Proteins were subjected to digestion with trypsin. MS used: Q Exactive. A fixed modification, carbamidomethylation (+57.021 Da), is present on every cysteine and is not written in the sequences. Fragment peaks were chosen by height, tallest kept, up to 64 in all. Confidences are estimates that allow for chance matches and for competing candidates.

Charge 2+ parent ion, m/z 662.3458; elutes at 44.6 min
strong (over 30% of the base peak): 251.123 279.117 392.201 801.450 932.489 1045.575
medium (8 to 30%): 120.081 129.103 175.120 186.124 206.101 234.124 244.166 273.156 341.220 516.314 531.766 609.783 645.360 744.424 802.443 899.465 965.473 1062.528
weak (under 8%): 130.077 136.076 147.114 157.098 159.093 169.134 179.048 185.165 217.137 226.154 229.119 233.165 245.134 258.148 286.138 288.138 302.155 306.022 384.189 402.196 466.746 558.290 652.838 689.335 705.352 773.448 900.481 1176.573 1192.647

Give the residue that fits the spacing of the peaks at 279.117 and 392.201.
Gap 113.084: leucine or isoleucine (L/I), residue mass 113.084.

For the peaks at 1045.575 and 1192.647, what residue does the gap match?
gap=147.072; residue=phenylalanine (F); residue mass=147.068

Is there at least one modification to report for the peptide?
No modifications to list.

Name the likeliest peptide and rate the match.
MFLMGVESGKPK
Conf.: almost certain
Next best: none in contention

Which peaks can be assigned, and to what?
147.114 [y1], 244.166 [y2], 516.314 [y5], 645.360 [y6], 744.424 [y7], 801.450 [y8], 932.489 [y9], 466.746 [y9^2], 1045.575 [y10], 1192.647 [y11], 279.117 [b2], 392.201 [b3], 129.103 [y1-H2O], 226.154 [y2-H2O], 1062.528 [b10-H2O], 531.766 [b10-H2O^2], 251.123 [a2], 157.098 [GV internal], 186.124 [GK internal], 217.137 [LM-CO internal], 229.119 [VE internal], 245.134 [LM internal], 273.156 [SGK internal], 286.138 [GVE internal], 288.138 [MGV internal], 302.155 [LMG internal], 402.196 [ESGK internal], 120.081 [imm. F]

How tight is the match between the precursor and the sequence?
Expected m/z 662.3436; deviation +3.3 ppm.

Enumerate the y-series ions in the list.
y1, y2, y5, y6, y7, y8, y9, y10 and y11.

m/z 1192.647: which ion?
The peak at m/z 1192.647 is the ion y11, which here means the last 11 residues (FLMGVESGKPK), charge 1+.